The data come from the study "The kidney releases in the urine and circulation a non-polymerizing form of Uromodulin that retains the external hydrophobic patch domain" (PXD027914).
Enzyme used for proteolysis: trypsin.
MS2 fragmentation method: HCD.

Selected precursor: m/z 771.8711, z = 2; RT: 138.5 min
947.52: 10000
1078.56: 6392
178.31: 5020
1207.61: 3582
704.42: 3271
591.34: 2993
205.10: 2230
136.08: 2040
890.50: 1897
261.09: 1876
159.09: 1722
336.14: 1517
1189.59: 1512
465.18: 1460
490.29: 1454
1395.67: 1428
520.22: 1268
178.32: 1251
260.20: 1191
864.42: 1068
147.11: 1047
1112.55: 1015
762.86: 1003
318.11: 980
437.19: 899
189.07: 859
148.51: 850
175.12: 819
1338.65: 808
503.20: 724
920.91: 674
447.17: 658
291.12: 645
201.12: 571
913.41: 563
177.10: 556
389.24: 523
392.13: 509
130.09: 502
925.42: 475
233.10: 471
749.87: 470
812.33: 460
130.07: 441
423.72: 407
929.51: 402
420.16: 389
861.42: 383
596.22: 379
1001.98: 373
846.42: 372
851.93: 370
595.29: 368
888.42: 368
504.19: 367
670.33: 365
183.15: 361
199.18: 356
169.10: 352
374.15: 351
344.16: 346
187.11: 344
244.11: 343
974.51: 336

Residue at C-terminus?
Lysine (K)

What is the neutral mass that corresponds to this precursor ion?
1541.728 Da, calculated as (m/z − 1.00728) × 2.

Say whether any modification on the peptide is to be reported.
No modification to report.

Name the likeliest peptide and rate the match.
1) FGMEMGWLTTELK (secure, 99%)

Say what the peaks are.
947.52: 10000 [y8]
1078.56: 6392 [y9]
178.31: 5020 [n/a]
1207.61: 3582 [y10]
704.42: 3271 [y6]
591.34: 2993 [y5]
205.10: 2230 [b2]
136.08: 2040 [n/a]
890.50: 1897 [y7]
261.09: 1876 [int. ME]
159.09: 1722 [imm W]
336.14: 1517 [b3]
1189.59: 1512 [y10-H2O]
465.18: 1460 [b4]
490.29: 1454 [y4]
1395.67: 1428 [y12]
520.22: 1268 [n/a]
178.32: 1251 [n/a]
260.20: 1191 [y2]
864.42: 1068 [n/a]
147.11: 1047 [y1]
1112.55: 1015 [n/a]
762.86: 1003 [precursor-H2O++]
318.11: 980 [int. GME]
437.19: 899 [a4]
189.07: 859 [int. GM]
148.51: 850 [n/a]
175.12: 819 [n/a]
1338.65: 808 [y11]
503.20: 724 [n/a]
920.91: 674 [n/a]
447.17: 658 [b4-H2O]
291.12: 645 [n/a]
201.12: 571 [n/a]
913.41: 563 [n/a]
177.10: 556 [a2]
389.24: 523 [y3]
392.13: 509 [int. MEM]
130.09: 502 [y1-NH3]
925.42: 475 [n/a]
233.10: 471 [int. ME-CO]
749.87: 470 [n/a]
812.33: 460 [n/a]
130.07: 441 [n/a]
423.72: 407 [n/a]
929.51: 402 [y8-H2O]
420.16: 389 [n/a]
861.42: 383 [n/a]
596.22: 379 [b5]
1001.98: 373 [n/a]
846.42: 372 [n/a]
851.93: 370 [n/a]
595.29: 368 [n/a]
888.42: 368 [n/a]
504.19: 367 [int. EMGW]
670.33: 365 [n/a]
183.15: 361 [n/a]
199.18: 356 [n/a]
169.10: 352 [n/a]
374.15: 351 [n/a]
344.16: 346 [n/a]
187.11: 344 [n/a]
244.11: 343 [int. GW]
974.51: 336 [n/a]

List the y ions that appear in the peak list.
y1, y2, y3, y4, y5, y6, y7, y8, y9, y10, y11 and y12.

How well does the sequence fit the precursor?
Referenced to the computed m/z of 771.8702, the error is +1.2 ppm.